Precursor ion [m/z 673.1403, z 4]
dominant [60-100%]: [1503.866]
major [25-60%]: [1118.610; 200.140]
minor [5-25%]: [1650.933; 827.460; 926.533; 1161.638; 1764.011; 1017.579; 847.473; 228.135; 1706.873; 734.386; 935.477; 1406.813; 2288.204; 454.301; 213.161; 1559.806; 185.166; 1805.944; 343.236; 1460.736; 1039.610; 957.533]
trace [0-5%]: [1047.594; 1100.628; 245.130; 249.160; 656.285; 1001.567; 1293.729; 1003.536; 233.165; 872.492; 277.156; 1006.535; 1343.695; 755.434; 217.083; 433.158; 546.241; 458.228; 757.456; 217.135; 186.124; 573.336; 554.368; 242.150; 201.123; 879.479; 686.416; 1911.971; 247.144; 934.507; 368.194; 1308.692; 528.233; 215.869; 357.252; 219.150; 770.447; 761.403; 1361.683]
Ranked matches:
1) (cam)-GLKVVSEGVLFPLQRPNVELNPVK - 0.35
Neutral mass: 2688.532 Da
Fragment annotation: y3 (343.24); y11 (1293.73); y12 (1406.81); y13 (1503.87); y14 (1650.93); y15 (1764.01); b2 (228.14); b5 (554.37); b7 (770.45); b8 (827.46); b9 (926.53); b10 (1039.61); b4-H2O 2+ (219.15); a2 (200.14); int VL-CO (185.17); int VL (213.16); int SE (217.08); int FP-CO (217.14); int LQ (242.15); int FP (245.13)

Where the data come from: Sample organism: Danio rerio. The sample: material: regenerating mandible tissue. Digestion of the proteins employed trypsin. Data acquired on Q Exactive HF. The software merged each recognised isotope cluster into one peak at charge 1.